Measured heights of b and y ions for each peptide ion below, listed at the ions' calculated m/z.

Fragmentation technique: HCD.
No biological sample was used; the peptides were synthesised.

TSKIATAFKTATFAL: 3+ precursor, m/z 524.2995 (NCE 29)
132.102 | 999 [y1] / 159.095 | 4 [b3^2] / 189.087 | 44 [b2] / 203.139 | 389 [y2] / 301.679 | 8 [b6^2] /
317.182 | 108 [b3] / 337.198 | 8 [b7^2] / 350.207 | 13 [y3] / 430.266 | 202 [b4] / 451.255 | 10 [y4] /
474.779 | 5 [b9^2] / 501.303 | 188 [b5] / 522.292 | 9 [y5] / 525.303 | 25 [b10^2] / 560.822 | 53 [b11^2] /
602.351 | 315 [b6] / 611.346 | 187 [b12^2] / 623.340 | 6 [y6] / 673.388 | 107 [b7] / 684.880 | 130 [b13^2] /
720.398 | 79 [b14^2] / 751.435 | 19 [y7] / 820.456 | 143 [b8] / 898.503 | 14 [y8] / 948.551 | 32 [b9] /
1049.599 | 11 [b10] / 1120.636 | 15 [b11] / 1221.684 | 11 [b12]

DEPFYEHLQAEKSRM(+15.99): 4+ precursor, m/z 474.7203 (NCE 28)
166.053 | 230 [y1] / 245.077 | 208 [b2] / 269.144 | 7 [y4^2] / 369.184 | 18 [y6^2] / 409.186 | 45 [y3] /
433.213 | 24 [y7^2] / 469.894 | 86 [y11^3] / 489.755 | 55 [y8^2] / 518.917 | 148 [y12^3] / 537.281 | 12 [y4] /
551.268 | 999 [y13^3] / 558.285 | 51 [y9^2] / 622.806 | 80 [y10^2] / 666.324 | 21 [y5] / 704.338 | 284 [y11^2] /
737.361 | 42 [y6] / 777.872 | 199 [y12^2] / 865.420 | 26 [y7] / 978.504 | 16 [y8]

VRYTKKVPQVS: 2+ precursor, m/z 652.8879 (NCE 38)
106.050 | 41 [y1] / 205.118 | 42 [y2] / 256.177 | 111 [b2] / 333.177 | 35 [y3] / 388.742 | 94 [b6^2] /
430.230 | 639 [y4] / 438.277 | 327 [b7^2] / 486.803 | 125 [b8^2] / 550.832 | 504 [b9^2] / 600.367 | 321 [b10^2] /
648.383 | 179 [b5] / 776.478 | 950 [b6] / 875.546 | 999 [b7] / 972.599 | 49 [b8] / 1100.657 | 43 [b9]

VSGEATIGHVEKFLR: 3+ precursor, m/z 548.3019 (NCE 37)
175.119 | 255 [y1] / 187.108 | 246 [b2] / 244.129 | 32 [b3] / 288.203 | 69 [y2] / 373.172 | 16 [b4] /
435.271 | 112 [y3] / 464.772 | 253 [y7^2] / 493.283 | 360 [y8^2] / 549.825 | 220 [y9^2] / 563.366 | 225 [y4] /
600.348 | 284 [y10^2] / 635.867 | 387 [y11^2] / 692.409 | 388 [y5] / 700.388 | 89 [y12^2] / 728.899 | 326 [y13^2] /
772.415 | 480 [y14^2] / 791.477 | 468 [y6] / 852.421 | 40 [b9] / 928.536 | 278 [y7] / 985.558 | 999 [y8] /
1098.642 | 309 [y9] / 1199.690 | 129 [y10] / 1270.727 | 39 [y11]

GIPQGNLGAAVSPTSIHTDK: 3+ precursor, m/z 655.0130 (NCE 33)
147.113 | 247 [y1] / 171.113 | 211 [b2] / 262.140 | 58 [y2] / 268.166 | 56 [b3] / 363.187 | 141 [y3] /
401.209 | 41 [y7^2] / 449.735 | 647 [y8^2] / 493.251 | 477 [y9^2] / 500.246 | 350 [y4] / 567.289 | 182 [b6] /
578.304 | 40 [y11^2] / 613.330 | 52 [y5] / 700.362 | 198 [y6] / 784.407 | 48 [y16^2] / 801.410 | 253 [y7] /
808.431 | 213 [b9] / 879.468 | 103 [b10] / 896.963 | 167 [y18^2] / 898.463 | 999 [y8] / 985.495 | 803 [y9] /
1084.563 | 182 [y10] / 1155.600 | 170 [y11] / 1283.659 | 87 [y13]